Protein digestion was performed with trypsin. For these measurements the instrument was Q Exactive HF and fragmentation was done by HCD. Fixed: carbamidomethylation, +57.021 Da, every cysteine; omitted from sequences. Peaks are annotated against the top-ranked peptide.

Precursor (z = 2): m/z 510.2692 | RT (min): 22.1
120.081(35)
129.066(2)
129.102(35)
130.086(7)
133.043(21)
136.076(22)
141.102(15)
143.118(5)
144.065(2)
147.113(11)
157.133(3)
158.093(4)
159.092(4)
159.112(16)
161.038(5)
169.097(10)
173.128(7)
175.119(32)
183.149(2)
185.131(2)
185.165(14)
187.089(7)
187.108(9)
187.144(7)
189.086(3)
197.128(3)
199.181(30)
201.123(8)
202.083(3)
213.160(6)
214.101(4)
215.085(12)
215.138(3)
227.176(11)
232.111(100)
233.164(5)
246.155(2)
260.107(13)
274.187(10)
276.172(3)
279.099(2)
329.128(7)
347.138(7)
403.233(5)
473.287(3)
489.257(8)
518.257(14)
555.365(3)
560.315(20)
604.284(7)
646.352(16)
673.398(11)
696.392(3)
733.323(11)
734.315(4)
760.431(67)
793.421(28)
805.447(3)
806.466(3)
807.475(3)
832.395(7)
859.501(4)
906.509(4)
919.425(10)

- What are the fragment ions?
    133.043 a1
  158.093 y1-17
  175.119 y1
  232.111 a2
  246.155 y2
  260.107 b2
  329.128 b3-18
  347.138 b3
  473.287 y4
  560.315 y5
  673.398 y6
  760.431 y7
  859.501 y8

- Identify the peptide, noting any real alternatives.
  1. CVSISNIAR (0.99)

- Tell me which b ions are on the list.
  b2 and b3.

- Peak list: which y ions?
  y1, y2, y4, y5, y6, y7 and y8.